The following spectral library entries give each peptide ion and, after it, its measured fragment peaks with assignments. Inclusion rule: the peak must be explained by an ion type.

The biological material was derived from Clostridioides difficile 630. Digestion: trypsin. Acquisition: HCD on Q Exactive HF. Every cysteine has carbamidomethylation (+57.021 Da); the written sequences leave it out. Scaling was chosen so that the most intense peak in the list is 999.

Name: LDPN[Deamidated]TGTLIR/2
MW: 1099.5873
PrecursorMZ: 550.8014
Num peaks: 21
158.093 26 y1-NH3
175.119 244 y1
185.092 87 internal DP-CO
187.144 420 internal TL-CO
201.124 167 a2
213.087 260 internal DP
215.140 113 internal TL
229.119 106 b2
271.176 44 y2-NH3
288.203 40 y2
314.135 88 internal PN[Deamidated]T
401.286 42 y3
427.742 163 y8-H2O++
436.746 999 y8++
502.334 57 y4
559.358 349 y5
660.405 547 y6
757.421 80 y7-H2O
758.410 61 y7-NH3
775.432 987 y7
872.485 356 y8
Chance of being right: 0.99

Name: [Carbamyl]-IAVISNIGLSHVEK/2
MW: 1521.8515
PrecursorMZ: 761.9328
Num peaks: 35
129.103 387 a1
130.087 64 y1-NH3
147.113 76 y1
157.097 278 b1
173.129 17 internal IS-CO
200.139 23 a2
201.123 15 internal IS
202.081 20 internal SN
228.134 999 b2
258.144 24 y2-H2O
276.155 79 y2
284.197 52 internal AVI
297.154 20 internal ISN-H2O
299.208 108 a3
315.167 25 internal ISN
327.203 493 b3
440.288 95 b4
494.273 55 y4-H2O
512.284 84 y4
527.321 24 b5
542.297 18 y10++
598.833 17 y11++
599.312 132 y5
712.404 28 y6
754.439 23 b7
769.422 329 y7
882.506 74 y8
996.547 102 y9
1066.541 20 y10-NH3
1083.575 408 y10
1178.641 22 y11-H2O
1179.644 30 y11-NH3
1196.661 294 y11
1295.719 27 y12
1366.775 26 y13
Chance of being right: 0.90

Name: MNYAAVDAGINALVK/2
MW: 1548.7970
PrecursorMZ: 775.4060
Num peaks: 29
104.053 286 M immonium
129.103 228 y1-H2O
130.086 49 y1-NH3
136.076 348 Y immonium
147.112 84 y1
207.114 59 internal YA-CO
229.064 84 b2-NH3
235.109 56 internal YA
244.090 42 internal DAG
246.091 999 b2
246.182 53 y2
250.117 63 internal NY-CO
278.113 79 internal NY
299.172 67 internal INA
306.145 67 internal YAA
349.150 198 internal NYA
356.192 61 internal AGIN
359.263 73 y3
409.153 363 b3
420.187 75 internal NYAA
430.301 56 y4
544.344 239 y5
551.226 66 b5
714.450 180 y7
785.496 270 y8
900.510 594 y9
999.570 336 y10
1070.624 450 y11
1141.661 246 y12
Chance of being right: 0.99